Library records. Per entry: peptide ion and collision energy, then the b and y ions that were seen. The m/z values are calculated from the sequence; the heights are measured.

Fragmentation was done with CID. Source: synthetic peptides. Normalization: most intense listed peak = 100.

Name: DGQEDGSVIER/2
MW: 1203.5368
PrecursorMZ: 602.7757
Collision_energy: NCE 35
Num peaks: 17
175.119 5 y1
301.114 16 b3
302.177 3 y5++
304.162 53 y2
388.201 4 y7++
417.246 63 y3
430.157 43 b4
452.722 9 y8++
516.314 58 y4
545.184 66 b5
660.367 74 y6
689.237 18 b7
775.394 100 y7
788.306 20 b8
901.390 24 b9
904.437 100 y8
1030.432 16 b10

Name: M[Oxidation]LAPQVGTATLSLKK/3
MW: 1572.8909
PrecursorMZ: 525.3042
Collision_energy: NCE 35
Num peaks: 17
261.127 19 b2
332.164 14 b3
459.785 2 y9++
475.324 2 y4
509.319 1 y10++
557.275 2 b5
573.348 1 y11++
588.408 1 y5
621.874 100 y12++
656.344 1 b6
657.393 97 y13++
689.456 3 y6
713.935 9 y14++
714.400 3 b14++
760.493 2 y7
918.562 2 y9
1017.630 1 y10

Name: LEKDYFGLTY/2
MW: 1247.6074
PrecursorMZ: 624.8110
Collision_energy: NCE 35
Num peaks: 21
182.081 8 y1
243.134 13 b2
283.129 71 y2
371.229 5 b3
396.213 3 y3
453.234 9 y4
483.750 8 b8++
486.256 8 b4
503.748 2 y8++
534.274 46 b9++
568.269 2 y9++
600.303 19 y5
649.319 19 b5
763.366 6 y6
796.388 46 b6
853.409 9 b7
878.393 7 y7
966.493 100 b8
1006.488 39 y8
1067.541 32 b9
1135.531 3 y9

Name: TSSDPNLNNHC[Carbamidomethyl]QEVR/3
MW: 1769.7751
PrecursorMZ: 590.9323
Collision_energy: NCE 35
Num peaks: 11
189.087 4 b2
274.187 2 y2
391.146 6 b4
471.714 1 y7++
528.736 4 y8++
642.299 3 y10++
691.319 55 y5
748.339 14 y12++
749.305 5 b13++
791.855 100 y13++
835.371 8 y14++

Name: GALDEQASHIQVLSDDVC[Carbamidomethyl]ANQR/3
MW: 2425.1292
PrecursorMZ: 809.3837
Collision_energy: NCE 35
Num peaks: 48
303.178 7 y2
357.177 2 b4
417.220 26 y3
431.695 4 y7++
455.207 1 b9++
486.219 2 b5
488.258 28 y4
489.209 6 y8++
511.749 2 b10++
532.725 6 y9++
575.778 29 b11++
589.267 18 y10++
614.278 2 b6
625.312 69 b12++
638.801 10 y11++
648.288 100 y5
681.854 54 b13++
685.315 3 b7
702.830 7 y12++
725.370 31 b14++
747.357 23 y6
759.372 4 y13++
772.347 4 b8
782.884 19 b15++
827.902 2 y14++
840.397 30 b16++
862.384 21 y7
871.418 6 y15++
889.931 90 b17++
906.937 4 y16++
909.406 5 b9
969.947 38 b18++
970.966 8 y17++
977.411 30 y8
1005.465 53 b19++
1022.490 6 b10
1035.487 4 y18++
1062.487 23 b20++
1064.443 63 y9
1093.001 8 y19++
1126.516 24 b21++
1149.543 2 y20++
1150.549 18 b11
1177.527 26 y10
1249.617 26 b12
1276.595 6 y11
1362.701 8 b13
1449.733 2 b14